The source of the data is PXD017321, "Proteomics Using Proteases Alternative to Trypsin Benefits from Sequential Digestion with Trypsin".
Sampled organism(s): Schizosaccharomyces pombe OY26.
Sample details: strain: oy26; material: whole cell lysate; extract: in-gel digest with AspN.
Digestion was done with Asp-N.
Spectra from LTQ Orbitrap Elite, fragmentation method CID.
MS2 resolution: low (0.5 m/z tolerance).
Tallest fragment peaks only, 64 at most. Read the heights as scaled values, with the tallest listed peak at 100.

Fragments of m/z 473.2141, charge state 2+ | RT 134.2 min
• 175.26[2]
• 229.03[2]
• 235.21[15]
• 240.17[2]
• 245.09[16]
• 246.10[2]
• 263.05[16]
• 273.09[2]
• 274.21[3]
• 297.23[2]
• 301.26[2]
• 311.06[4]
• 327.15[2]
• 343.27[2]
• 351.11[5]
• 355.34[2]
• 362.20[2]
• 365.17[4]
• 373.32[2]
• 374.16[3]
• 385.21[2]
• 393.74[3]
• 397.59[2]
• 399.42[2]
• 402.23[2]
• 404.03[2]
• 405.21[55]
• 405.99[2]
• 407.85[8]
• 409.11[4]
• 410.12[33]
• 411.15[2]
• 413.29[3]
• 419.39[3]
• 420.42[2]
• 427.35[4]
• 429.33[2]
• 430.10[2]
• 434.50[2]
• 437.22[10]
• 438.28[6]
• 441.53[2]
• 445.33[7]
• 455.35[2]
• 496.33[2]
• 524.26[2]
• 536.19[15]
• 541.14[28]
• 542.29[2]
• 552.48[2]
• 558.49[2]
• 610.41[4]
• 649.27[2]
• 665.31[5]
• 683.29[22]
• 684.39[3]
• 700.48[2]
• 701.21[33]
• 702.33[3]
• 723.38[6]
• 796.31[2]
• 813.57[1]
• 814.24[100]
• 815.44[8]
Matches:
#1 DFFMC(+57.02)LL	confident
Elemental formula: C44H64N8O11S2
Calculated mass: 944.4136 Da
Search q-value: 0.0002
Peak assignments:
y2: 245.09
b2: 263.05
y3: 405.21
b3: 410.12
b3 13C: 411.15
y4: 536.19
b4: 541.14
b4 13C: 542.29
y5-H2O: 665.31
y5: 683.29
y5 13C: 684.39
b5: 701.21
b5 13C: 702.33
b6: 814.24